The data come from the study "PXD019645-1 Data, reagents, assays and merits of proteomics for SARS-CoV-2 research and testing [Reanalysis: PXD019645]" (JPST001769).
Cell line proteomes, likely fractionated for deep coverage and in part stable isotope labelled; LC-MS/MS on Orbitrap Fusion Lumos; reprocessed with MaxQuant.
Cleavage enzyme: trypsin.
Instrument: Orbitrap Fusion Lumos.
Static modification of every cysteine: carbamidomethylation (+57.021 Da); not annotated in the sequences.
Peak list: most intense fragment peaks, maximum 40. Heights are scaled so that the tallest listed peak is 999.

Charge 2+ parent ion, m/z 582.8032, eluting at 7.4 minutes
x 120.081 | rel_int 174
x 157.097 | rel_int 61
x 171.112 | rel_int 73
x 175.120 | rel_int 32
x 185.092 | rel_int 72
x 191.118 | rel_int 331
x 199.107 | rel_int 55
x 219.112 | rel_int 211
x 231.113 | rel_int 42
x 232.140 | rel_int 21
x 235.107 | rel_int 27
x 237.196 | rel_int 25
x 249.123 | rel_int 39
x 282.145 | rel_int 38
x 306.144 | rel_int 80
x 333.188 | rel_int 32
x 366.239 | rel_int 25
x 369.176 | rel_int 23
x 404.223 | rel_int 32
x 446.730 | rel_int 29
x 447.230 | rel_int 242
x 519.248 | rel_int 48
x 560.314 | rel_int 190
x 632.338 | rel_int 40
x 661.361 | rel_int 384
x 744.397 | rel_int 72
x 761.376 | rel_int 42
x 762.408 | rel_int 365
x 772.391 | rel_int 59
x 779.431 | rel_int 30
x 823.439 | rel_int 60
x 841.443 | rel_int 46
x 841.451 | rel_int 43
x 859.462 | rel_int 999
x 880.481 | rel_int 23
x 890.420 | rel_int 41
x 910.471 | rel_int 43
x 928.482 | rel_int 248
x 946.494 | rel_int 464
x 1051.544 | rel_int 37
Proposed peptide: AFSPTTINTGR
Reliability: near certain
Not ruled out: none
Molecular formula: C50H81N15O17
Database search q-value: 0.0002
Precursor neutral mass: 1163.592 Da
Order not fixed by the main ion series: A1-F2
Assigned peaks: y1 +R 175.120, y2 +G 232.140, y3 +T 333.188, y4 +N 447.230, y5 +I 560.314, y6 +T 661.361, y7 +T 762.408, y8 +P 859.462, y9 +S 946.494, b2 +AF 219.112, b3 +S 306.144, y7-H2O 744.397, y8-H2O 841.451, y9-H2O 928.482, a2 191.118, internal-SP-CO 157.097, internal-PT-CO 171.112, internal-SP 185.092, internal-PT 199.107, internal-FS 235.107, immonium F 120.081